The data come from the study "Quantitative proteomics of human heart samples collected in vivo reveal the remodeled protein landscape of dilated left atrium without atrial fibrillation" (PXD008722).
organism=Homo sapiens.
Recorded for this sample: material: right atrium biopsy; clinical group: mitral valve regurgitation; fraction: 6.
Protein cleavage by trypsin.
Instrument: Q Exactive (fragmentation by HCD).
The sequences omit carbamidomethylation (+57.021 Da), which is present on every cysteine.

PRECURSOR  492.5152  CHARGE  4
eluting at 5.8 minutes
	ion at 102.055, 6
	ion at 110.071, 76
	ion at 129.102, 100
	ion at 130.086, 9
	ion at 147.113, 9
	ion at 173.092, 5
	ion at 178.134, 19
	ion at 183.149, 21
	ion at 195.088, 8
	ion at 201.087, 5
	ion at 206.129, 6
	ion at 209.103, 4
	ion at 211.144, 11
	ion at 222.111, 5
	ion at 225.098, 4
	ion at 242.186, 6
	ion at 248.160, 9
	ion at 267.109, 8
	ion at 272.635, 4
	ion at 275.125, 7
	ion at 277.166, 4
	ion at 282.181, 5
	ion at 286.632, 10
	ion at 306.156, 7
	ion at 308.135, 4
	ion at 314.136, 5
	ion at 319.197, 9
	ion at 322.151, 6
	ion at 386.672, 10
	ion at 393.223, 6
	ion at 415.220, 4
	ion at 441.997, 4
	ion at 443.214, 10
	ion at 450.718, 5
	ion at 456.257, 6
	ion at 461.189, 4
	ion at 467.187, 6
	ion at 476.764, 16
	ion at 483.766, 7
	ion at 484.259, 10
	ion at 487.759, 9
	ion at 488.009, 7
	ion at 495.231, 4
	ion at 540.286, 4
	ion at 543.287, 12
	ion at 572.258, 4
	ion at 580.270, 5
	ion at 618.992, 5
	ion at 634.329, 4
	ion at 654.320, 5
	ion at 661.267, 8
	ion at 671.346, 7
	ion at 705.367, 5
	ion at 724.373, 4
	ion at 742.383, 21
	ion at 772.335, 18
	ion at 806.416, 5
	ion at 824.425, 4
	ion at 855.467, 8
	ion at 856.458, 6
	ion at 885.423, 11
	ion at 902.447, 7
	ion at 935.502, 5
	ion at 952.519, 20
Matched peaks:
147.113: y1 +K
201.087: b2 +AQ[Deamidated]
443.214: b4 +EL
572.258: b5 +E
129.102: y1-H2O
130.086: y1-NH3
902.447: b15-NH3++
173.092: a2
415.220: a4
488.009: p-H2O++++
102.055: imm(E)
ID: AQ[Deamidated]ELEAKMKWTNLLYK
Confidence in the match: 0.45
Measured neutral mass: 1966.032 Da